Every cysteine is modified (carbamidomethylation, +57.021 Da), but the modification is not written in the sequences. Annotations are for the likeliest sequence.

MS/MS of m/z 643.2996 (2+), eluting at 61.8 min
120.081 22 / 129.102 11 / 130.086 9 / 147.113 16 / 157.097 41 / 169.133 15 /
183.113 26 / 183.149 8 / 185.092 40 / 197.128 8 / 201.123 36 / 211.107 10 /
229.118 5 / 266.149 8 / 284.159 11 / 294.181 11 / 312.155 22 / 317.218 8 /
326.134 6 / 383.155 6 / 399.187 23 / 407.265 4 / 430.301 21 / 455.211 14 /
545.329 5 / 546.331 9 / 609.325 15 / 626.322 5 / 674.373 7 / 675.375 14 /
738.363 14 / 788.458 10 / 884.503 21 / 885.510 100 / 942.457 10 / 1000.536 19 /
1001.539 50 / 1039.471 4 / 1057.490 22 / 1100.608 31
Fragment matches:
ion	m/z
y1 +K	147.113
y2 +F	294.181
y3 +L	407.265
y5 +SD	609.325
y6 +E	738.363
y8 +GF	942.457
y9 +D	1057.490
b2 +EV	229.118
y1-H2O	129.102
y1-NH3	130.086
y9-H2O	1039.471
b2-H2O	211.107
b3-H2O	326.134
b4-H2O	383.155
a2	201.123
imm(F)	120.081
Top candidate: EVDGFESDLFK, 0.99
Chemical formula: C58H84N12O21 | Monoisotopic mass: 1284.5874 Da | Mass error: -2.1 ppm | Bonds covered: 7 of 10 | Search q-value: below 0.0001 | Residues the ladder does not order: E1-V2, G4-F5, S7-D8
Apparently also in the isolation window: SPVDPIEDLGLK, 2+, precursor 641.85. Ions: b2 185.092, b3 284.159, y3 317.218, b4 399.187, y4 430.301, y5 545.329, y6 674.373, y8 884.503

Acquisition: The material is from Schistosoma mansoni. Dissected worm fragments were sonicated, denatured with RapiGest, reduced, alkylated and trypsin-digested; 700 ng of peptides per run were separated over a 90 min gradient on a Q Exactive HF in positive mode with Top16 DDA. Sample conditions: material: esophageal fragment of adult worm; time: adult, 45 days after mouse infection. The digestion used trypsin. What were the spectra measured on? Q Exactive HF.